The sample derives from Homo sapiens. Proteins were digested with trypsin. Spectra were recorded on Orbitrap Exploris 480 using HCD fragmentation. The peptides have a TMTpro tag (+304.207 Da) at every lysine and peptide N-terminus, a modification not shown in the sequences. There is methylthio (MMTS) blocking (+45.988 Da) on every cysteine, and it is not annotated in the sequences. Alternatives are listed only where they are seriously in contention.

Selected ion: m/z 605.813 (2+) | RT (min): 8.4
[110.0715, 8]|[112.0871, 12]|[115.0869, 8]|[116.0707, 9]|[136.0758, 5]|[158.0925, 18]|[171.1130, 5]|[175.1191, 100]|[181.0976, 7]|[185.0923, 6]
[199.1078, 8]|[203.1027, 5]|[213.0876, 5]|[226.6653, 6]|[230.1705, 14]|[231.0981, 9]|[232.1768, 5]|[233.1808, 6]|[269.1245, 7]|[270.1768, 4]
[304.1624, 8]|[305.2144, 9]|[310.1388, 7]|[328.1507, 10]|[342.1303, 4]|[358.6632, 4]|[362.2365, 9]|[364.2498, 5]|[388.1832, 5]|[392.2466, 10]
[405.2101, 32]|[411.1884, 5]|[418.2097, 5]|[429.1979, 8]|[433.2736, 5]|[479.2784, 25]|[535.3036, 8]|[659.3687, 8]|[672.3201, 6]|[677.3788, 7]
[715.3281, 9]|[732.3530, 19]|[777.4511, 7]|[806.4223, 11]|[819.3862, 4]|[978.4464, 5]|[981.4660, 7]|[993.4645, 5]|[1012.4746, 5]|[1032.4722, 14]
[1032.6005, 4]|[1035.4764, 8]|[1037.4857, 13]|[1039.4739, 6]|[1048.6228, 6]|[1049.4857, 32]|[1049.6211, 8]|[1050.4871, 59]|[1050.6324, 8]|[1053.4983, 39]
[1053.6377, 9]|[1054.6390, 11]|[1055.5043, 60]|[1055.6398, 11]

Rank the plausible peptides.
SSPTETER (confidence 0.99)

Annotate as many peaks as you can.
175.1191 (y1); 304.1624 (y2); 405.2101 (y3); 732.3530 (y6); 819.3862 (y7); 392.2466 (b1); 479.2784 (b2); 677.3788 (b4); 806.4223 (b5); 158.0925 (y1-NH3); 388.1832 (y3-NH3); 715.3281 (y6-NH3); 659.3687 (b4-H2O); 364.2498 (a1); 310.1388 (internal-PTE-H2O); 328.1507 (internal-PTE); 429.1979 (internal-PTET); 112.0871 (immonium R-NH3); 305.2144 (intact tag)